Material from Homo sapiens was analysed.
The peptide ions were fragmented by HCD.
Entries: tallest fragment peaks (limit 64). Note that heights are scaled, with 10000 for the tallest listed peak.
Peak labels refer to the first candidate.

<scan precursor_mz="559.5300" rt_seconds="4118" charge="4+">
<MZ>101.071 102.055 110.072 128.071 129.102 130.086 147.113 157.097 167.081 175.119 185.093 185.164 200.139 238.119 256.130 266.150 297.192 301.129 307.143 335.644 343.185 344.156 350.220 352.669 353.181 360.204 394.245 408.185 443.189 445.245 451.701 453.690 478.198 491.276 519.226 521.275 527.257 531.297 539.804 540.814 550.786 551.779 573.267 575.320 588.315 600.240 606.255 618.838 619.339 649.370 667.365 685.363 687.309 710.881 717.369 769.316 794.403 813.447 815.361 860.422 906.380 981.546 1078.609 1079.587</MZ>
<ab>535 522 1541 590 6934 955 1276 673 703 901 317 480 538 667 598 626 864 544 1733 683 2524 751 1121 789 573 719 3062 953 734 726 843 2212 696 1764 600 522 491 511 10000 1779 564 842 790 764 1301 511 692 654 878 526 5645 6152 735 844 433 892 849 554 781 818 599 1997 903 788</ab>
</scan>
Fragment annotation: 175.119 [y1+ +R]; 588.315 [y5+]; 685.363 [y6+ +P]; 343.185 [y6++]; 981.546 [y9+ +PAK]; 491.276 [y9++]; 1078.609 [y10+ +P]; 539.804 [y10++]; 360.204 [y10+++]; 575.320 [y11++ +A]; 618.838 [y12++ +S]; 667.365 [y13++ +P]; 445.245 [y13+++]; 710.881 [y14++ +S]; 573.267 [b5+]; 687.309 [b6+ +N]; 344.156 [b6++]; 815.361 [b7+ +Q]; 408.185 [b7++]; 451.701 [b8++ +S]; 335.644 [b6-NH3++]; 443.189 [b8-NH3++]; 157.097 [SP-CO internal]; 167.081 [SP-H2O internal]; 185.093 [SP internal]; 200.139 [AK internal]; 238.119 [PSA-H2O internal]; 256.130 [PSA internal]; 266.150 [APP internal]; 297.192 [PAK internal]; 353.181 [PSAP internal]; 394.245 [PPAK internal]; 521.275 [PSAPPA internal]; 101.071 [Imm-Q]; 619.339 [y12++ isotope]
Peptide: KN[Deamidated]TNNNQSPSAPPAKPPSTQR - very weak or KNTN[Deamidated]NNQSPSAPPAKPPSTQR - very weak or KNTNN[Deamidated]NQSPSAPPAKPPSTQR - very weak or KNTNNN[Deamidated]QSPSAPPAKPPSTQR - very weak
The fragments leave the site open.
Protein's organism: Homo sapiens; Neutral mass: 2234.091 Da